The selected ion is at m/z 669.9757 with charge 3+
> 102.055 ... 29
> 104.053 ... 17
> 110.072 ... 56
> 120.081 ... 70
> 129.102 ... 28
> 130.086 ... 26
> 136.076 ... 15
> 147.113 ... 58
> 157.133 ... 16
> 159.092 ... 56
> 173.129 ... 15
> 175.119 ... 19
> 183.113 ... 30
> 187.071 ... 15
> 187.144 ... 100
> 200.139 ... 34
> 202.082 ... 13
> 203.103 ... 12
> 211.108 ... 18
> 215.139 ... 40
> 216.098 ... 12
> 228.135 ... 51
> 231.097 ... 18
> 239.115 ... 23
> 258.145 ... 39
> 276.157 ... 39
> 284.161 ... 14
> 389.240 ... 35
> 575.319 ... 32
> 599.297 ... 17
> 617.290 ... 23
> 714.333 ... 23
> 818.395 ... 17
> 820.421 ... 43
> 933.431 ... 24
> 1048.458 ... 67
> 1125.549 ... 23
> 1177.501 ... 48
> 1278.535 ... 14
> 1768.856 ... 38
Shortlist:
1. LNSSTNLTEDDDQWLEK [99%]
Elemental formula: C84H130N22O35 | Precursor error: -0.8 ppm | Share of listed intensity explained: 63% | Cleavages seen: 9 of 16 | Protein: Cysteine--tRNA ligase (cysS, Q06752) | Residues: 330-346 | Organism: Bacillus subtilis | Observed mass: 2006.905 Da
Assigned peaks: Imm-E at 102.055, y1-H2O at 129.102, y1-NH3 at 130.086, y1 at 147.113, Imm-W at 159.092, internal-LT-CO at 187.144, a2 at 200.139, internal-NS at 202.082, internal-TE-CO at 203.103, b2-NH3 at 211.108, internal-LT at 215.139, internal-TN at 216.098, b2 at 228.135, internal-TE at 231.097, y2-H2O at 258.145, y2 at 276.157, y3 at 389.240, y4 at 575.319, b6 at 617.290, y7 at 933.431, y8 at 1048.458, y9 at 1177.501

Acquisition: Species of origin: Bacillus subtilis subsp. subtilis str. 168. Conditions of this sample: strain: 168. Digestion was done with trypsin. The spectra were recorded on Q Exactive.